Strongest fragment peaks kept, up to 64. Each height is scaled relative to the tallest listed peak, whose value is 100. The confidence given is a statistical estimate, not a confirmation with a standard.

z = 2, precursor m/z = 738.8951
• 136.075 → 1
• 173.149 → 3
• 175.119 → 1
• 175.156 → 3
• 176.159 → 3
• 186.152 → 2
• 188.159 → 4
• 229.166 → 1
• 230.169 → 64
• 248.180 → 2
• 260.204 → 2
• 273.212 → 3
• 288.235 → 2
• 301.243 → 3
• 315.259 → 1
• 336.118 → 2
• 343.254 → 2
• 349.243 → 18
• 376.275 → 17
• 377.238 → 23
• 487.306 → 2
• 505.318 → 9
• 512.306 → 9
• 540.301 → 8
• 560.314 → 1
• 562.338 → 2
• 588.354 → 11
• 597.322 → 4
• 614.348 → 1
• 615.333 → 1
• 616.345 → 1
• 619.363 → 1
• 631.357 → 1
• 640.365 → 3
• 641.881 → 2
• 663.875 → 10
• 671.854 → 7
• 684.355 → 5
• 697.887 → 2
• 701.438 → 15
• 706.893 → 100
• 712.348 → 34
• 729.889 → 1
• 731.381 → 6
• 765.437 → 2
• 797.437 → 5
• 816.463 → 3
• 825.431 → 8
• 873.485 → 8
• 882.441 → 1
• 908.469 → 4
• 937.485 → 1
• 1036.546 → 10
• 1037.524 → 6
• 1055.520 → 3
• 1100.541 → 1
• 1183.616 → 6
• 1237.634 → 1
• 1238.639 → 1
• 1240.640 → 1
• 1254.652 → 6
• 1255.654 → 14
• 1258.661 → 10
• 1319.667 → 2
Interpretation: [TMT6plex]-FYGDLM[Oxidation]EK[TMT6plex] [very strong]
PTMs: a TMT 6/10/11-plex tag on the N-terminus, oxidation on M6 and a TMT 6/10/11-plex tag on K8
Formula: C62[13C]8H107N11[15N]2O19S
Monoisotopic mass: 1475.7736 Da
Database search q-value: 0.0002
Observed mass: 1475.776 Da
Residues the ladder does not order: none
What each peak is:
m/z 706.893: precursor-CH4SO++
m/z 230.169: intact tag
m/z 712.348: b4
m/z 377.238: b1
m/z 349.243: a1
m/z 376.275: y1
m/z 701.438: y4-CH4SO
m/z 588.354: y3-CH4SO
m/z 1036.546: y7-CH4SO
m/z 512.306: a2
m/z 505.318: y2
m/z 540.301: b2
m/z 825.431: b5
m/z 873.485: y6-CH4SO
m/z 684.355: a4
m/z 797.437: a5
m/z 908.469: b6-CH4SO
m/z 597.322: b3
m/z 816.463: y5-CH4SO
m/z 336.118: internal-YGD
m/z 487.306: y2-H2O
m/z 765.437: y4
m/z 729.889: precursor-H2O++
m/z 1100.541: y7
m/z 937.485: y6
m/z 136.075: imm Y

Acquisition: Species in the dataset: Homo sapiens and Mus musculus. Recorded for this sample: method: TMT isobaric labelling, high pH reversed-phase fractionation, nanoLC-MS/MS DDA; fraction: fraction 3. The proteins underwent trypsin digestion. Spectra were acquired by HCD fragmentation.